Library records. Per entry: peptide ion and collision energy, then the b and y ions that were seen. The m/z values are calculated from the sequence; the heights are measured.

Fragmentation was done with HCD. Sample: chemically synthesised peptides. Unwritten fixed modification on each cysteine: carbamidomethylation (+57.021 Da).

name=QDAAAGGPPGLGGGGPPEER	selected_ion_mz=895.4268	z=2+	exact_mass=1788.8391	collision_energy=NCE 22
[610.307,100][y13^2+] [1219.607,83][y13]
[1333.650,82][y15] [855.396,57][y9]
[1276.628,36][y14] [571.247,31][b7]
[1404.687,31][y16] [627.310,30][y5]
[773.884,30][y18^2+] [667.328,29][y15^2+]
[457.204,27][b5] [702.847,25][y16^2+]
[386.167,25][b4] [935.458,22][b11]
[1122.554,21][y12] [798.374,17][y8]
[638.818,16][y14^2+] [1163.544,15][b15]
[315.130,14][b3] [684.331,13][y6]
[738.365,12][y17^2+] [175.119,12][y1]
[514.226,11][b6] [1475.724,10][y17]
[304.162,9][y2] [741.353,9][y7]
[1025.501,9][y11] [668.300,7][b8]
[1615.735,7][b19] [244.093,7][b2]
[1486.692,6][b18] [992.480,6][b12]
[968.480,6][y10] [530.257,3][y4]
[1049.501,3][b13] [822.374,2][b10]
[831.398,2][y19^2+] [765.353,2][b9]

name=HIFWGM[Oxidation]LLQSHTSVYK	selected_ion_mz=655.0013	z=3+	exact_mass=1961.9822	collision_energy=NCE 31
[251.150,100][b2] [949.474,65][y8]
[856.927,64][y14^2+] [147.113,60][y1]
[821.415,55][y7] [310.176,50][y2]
[788.355,43][b6] [901.439,42][b7]
[641.319,35][b5] [394.681,34][b6^2+]
[1062.558,27][y9] [783.393,26][y13^2+]
[597.324,26][y5] [734.364,25][b12^2+]
[734.383,25][y6] [690.353,21][y12^2+]
[531.783,15][y9^2+] [398.219,15][b3]
[451.223,14][b7^2+] [496.277,14][y4]
[1014.523,12][b8] [367.695,11][y6^2+]
[777.880,10][b13^2+] [1175.642,7][y10]
[827.414,7][b14^2+] [913.469,7][y15^2+]
[683.840,6][b11^2+] [584.298,5][b4]
[411.211,4][y7^2+] [475.241,4][y8^2+]

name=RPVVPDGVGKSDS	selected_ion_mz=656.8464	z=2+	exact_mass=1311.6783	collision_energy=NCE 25
[604.325,100][b12^2+] [664.378,37][b6]
[820.468,33][b8] [452.298,32][b4]
[546.812,32][b11^2+] [649.315,30][y7]
[493.225,19][y5] [877.489,18][b9]
[503.296,16][b10^2+] [861.395,13][y9]
[436.204,8][y4] [1005.584,6][b10]
[721.399,6][b7] [353.230,4][b3]
[308.109,4][y3] [254.161,3][b2]
[1156.584,3][y12] [960.463,1][y10]
[439.248,1][b9^2+] [1059.532,1][y11]
[549.351,1][b5] [410.737,1][b8^2+]
[221.077,1][y2] [106.050,1][y1]

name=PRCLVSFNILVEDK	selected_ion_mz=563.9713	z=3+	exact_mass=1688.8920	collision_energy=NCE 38
[603.335,100][y5] [490.251,93][y4]
[147.113,87][y1] [262.140,76][y2]
[713.376,75][b6] [527.276,73][b4]
[391.182,64][y3] [974.488,60][b8]
[626.344,51][b5] [716.419,37][y6]
[414.192,35][b3] [830.462,29][y7]
[860.445,28][b7] [264.142,21][b4^2+]
[254.161,18][b2] [487.747,12][b8^2+]
[207.600,10][b3^2+]

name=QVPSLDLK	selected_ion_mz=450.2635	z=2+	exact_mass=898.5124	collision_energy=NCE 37
[260.197,100][y2] [672.393,94][y6]
[575.340,52][y5] [147.113,47][y1]
[375.224,36][y3] [488.308,20][y4]
[336.700,18][y6^2+] [228.134,16][b2]
[771.461,1][y7]

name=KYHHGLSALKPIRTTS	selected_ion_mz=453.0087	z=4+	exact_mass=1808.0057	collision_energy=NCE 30
[674.383,100][y6] [337.695,78][y6^2+]
[560.978,29][y15^3+] [447.733,28][b8^2+]
[504.275,20][b9^2+] [106.050,19][y1]
[622.372,18][y12^2+] [506.623,15][y14^3+]
[537.319,14][y10^2+] [460.937,13][y13^3+]
[577.330,13][y5] [568.322,12][b10^2+]
[429.224,12][b3] [690.902,11][y13^2+]
[894.458,11][b8] [464.246,10][y4]
[412.214,8][b7^2+] [401.743,8][y7^2+]
[1007.542,7][b9] [283.645,5][b4^2+]
[593.861,5][y11^2+] [802.478,5][y7]
[566.283,4][b4] [312.156,3][b5^2+]
[368.698,3][b6^2+] [292.166,2][b2]

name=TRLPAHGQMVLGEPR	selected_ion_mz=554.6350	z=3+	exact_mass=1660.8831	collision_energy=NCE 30
[431.238,100][b8^2+] [272.172,85][y2]
[496.758,69][b9^2+] [571.320,60][y5]
[546.293,54][b10^2+] [539.330,45][b5]
[670.388,39][y6] [458.236,36][y4]
[801.429,33][y7] [986.509,31][y9]
[367.209,29][b7^2+] [695.867,28][b13^2+]
[338.698,25][b6^2+] [676.389,18][b6]
[602.835,12][b11^2+] [562.287,11][y10^2+]
[631.345,10][b12^2+] [929.487,10][y8]
[733.410,9][b7] [175.119,8][y1]
[371.240,6][b3] [646.332,6][y12^2+]
[702.874,6][y13^2+] [861.469,5][b8]
[258.156,3][b2] [992.509,3][b9]
[401.214,2][y3] [401.218,2][y7^2+]
[286.164,1][y5^2+] [1091.578,1][b10]

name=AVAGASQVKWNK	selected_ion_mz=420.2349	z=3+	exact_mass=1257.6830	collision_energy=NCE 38
[447.235,100][y3] [171.113,97][b2]
[261.156,73][y2] [575.330,67][y4]
[674.398,51][y5] [147.113,45][y1]
[889.489,27][y7] [445.248,23][y7^2+]
[509.277,15][y9^2+] [802.457,12][y6]
[131.081,11][y2^2+] [480.767,8][y8^2+]
[544.796,6][y10^2+] [960.526,4][y8]
[1017.548,4][y9] [242.150,2][b3]
[684.367,2][b8] [401.732,2][y6^2+]
[299.171,2][b4]

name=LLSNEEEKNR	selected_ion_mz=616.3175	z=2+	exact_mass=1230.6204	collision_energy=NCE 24
[503.233,100][y8^2+] [1005.460,69][y8]
[559.775,40][y9^2+] [227.175,26][b2]
[289.162,20][y2] [675.342,16][y5]
[918.428,11][y7] [804.385,10][y6]
[546.299,10][y4] [417.257,9][y3]
[459.717,7][y7^2+] [314.207,6][b3]
[557.293,5][b5] [943.473,4][b8]
[815.378,4][b7] [1057.516,2][b9]
[175.119,2][y1]

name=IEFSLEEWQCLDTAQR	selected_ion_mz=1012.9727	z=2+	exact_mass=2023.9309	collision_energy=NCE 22
[1177.542,100][y9] [1435.627,98][y11]
[1435.656,98][b11] [991.463,90][y8]
[863.404,90][y7] [891.909,80][y14^2+]
[1306.584,76][y10] [590.289,65][y5]
[1034.483,41][b8] [475.262,41][y4]
[848.404,40][b7] [1162.542,39][b9]
[374.215,36][y3] [703.373,33][y6]
[719.361,30][b6] [303.178,27][y2]
[175.119,22][y1] [243.134,21][b2]
[1550.683,21][b12] [477.234,20][b4]
[1548.711,19][y12] [1635.743,18][y13]
[1322.572,17][b10] [390.202,15][b3]
[1651.731,14][b13] [818.375,12][y13^2+]
[956.431,7][y15^2+] [1722.768,7][b14]
[1850.827,7][b15] [774.859,6][y12^2+]
[718.317,2][y11^2+]

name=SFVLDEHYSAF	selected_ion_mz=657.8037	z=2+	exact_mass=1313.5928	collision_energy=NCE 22
[235.108,100][b2] [334.176,69][b3]
[981.431,69][y8] [166.086,59][y1]
[1080.500,51][y9] [868.347,40][y7]
[1149.521,30][b10] [237.123,27][y2]
[540.753,25][y9^2+] [1078.484,20][b9]
[447.260,13][b4] [575.264,9][b10^2+]
[753.320,8][y6] [539.746,6][b9^2+]
[991.452,6][b8] [624.278,4][y5]
[828.389,4][b7] [562.287,4][b5]
[614.288,3][y10^2+] [487.219,3][y4]
[324.155,2][y3] [496.230,2][b8^2+]
[691.330,1][b6] [491.219,1][y8^2+]